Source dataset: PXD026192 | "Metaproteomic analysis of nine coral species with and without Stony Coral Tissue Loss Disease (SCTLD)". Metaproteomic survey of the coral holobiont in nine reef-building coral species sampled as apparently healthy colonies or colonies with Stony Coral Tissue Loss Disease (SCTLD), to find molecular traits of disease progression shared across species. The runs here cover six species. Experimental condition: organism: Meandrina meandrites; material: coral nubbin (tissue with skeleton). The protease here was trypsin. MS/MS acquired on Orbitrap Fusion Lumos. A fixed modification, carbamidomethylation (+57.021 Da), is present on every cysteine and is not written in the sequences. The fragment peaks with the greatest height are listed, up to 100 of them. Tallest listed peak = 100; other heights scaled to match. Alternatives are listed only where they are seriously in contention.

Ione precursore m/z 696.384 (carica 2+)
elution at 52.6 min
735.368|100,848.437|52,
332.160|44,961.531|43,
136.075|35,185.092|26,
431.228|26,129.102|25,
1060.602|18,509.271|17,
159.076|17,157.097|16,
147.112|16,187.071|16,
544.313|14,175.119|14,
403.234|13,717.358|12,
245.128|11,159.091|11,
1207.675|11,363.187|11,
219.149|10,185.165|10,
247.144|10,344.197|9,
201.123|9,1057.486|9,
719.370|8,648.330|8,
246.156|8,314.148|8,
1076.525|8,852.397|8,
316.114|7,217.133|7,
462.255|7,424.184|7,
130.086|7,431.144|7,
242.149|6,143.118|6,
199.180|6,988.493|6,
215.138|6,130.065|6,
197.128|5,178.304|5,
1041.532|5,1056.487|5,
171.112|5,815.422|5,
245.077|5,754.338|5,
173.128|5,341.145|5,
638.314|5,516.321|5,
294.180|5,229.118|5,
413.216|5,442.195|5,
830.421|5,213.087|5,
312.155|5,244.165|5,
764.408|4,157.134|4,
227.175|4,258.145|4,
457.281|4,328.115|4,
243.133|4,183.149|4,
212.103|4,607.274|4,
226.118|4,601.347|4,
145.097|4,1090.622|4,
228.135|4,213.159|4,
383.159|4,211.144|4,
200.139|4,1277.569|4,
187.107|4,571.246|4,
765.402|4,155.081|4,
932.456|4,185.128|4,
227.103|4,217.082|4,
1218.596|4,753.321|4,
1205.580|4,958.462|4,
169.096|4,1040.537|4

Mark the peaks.
ion	m/z
y1 +K	147.112
y2 +F	294.180
y5 +GGT	509.271
y6 +E	638.314
y7 +P	735.368
y9 +II	961.531
y10 +V	1060.602
y11 +F	1207.675
b2 +SP	185.092
b3 +F	332.160
b4 +V	431.228
b5 +I	544.313
y1-18	129.102
y1-17	130.086
y7-18	717.358
b3-18	314.148
b4-18	413.216
a2	157.097
a4	403.234
a5	516.321
int GT	159.076
int IP-28	183.149
int VI-28	185.165
int II-28	199.180
int IP	211.144
int VI	213.159
int PF-28	217.133
int FV-28	219.149
int PE	227.103
int II	227.175
int PF	245.128
int FV	247.144
int PEGG	341.145
int PFV	344.197
int PEGGT	442.195
int PFVI	457.281

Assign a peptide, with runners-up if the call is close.
SPFVIIPEGGTFK
How sure: 0.99
Likely interfering peptide: DAEDIEAWVSEK, 2+, precursor 696.32. Ions: b2 187.071, b3 316.114, y3 363.187, b4 431.144, y4 462.255, y5 648.330, y6 719.370, y9 1076.525